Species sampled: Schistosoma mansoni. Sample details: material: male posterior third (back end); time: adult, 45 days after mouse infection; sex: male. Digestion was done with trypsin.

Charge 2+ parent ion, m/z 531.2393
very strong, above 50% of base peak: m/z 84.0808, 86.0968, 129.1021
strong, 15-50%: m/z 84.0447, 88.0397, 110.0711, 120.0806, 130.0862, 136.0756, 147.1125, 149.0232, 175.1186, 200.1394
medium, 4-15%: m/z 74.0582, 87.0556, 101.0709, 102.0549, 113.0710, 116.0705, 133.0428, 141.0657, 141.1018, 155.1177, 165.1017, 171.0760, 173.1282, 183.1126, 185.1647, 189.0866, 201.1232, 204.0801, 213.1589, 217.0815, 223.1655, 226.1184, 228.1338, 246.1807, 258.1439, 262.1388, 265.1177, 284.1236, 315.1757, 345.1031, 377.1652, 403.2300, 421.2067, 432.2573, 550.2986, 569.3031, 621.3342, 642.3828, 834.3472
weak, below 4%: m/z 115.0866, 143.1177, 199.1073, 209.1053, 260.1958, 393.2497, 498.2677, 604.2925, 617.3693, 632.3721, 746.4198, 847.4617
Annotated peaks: immonium L/I at 86.0968, y_1-H2O at 129.1021, immonium K-NH3 at 84.0808, y_1 at 147.1125, a_2 at 200.1394, y_1-NH3 at 130.0862, immonium D at 88.0397, y_2 at 262.1388, a_1 at 87.0556, y_3 at 377.1652, b_2 at 228.1338, int(DDN) at 345.1031, y_7 at 834.3472, y_5 at 604.2925
Shortlist:
#1 NLDDNIDDK [0.99]
Modifications: none
Chemical formula: C42H68N12O20
Theoretical neutral mass: 1060.4673 Da
Mass error: -3.0 ppm
Bond coverage: 5 of 8
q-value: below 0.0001
Taxon: Schistosoma mansoni
Measured neutral mass: 1060.464 Da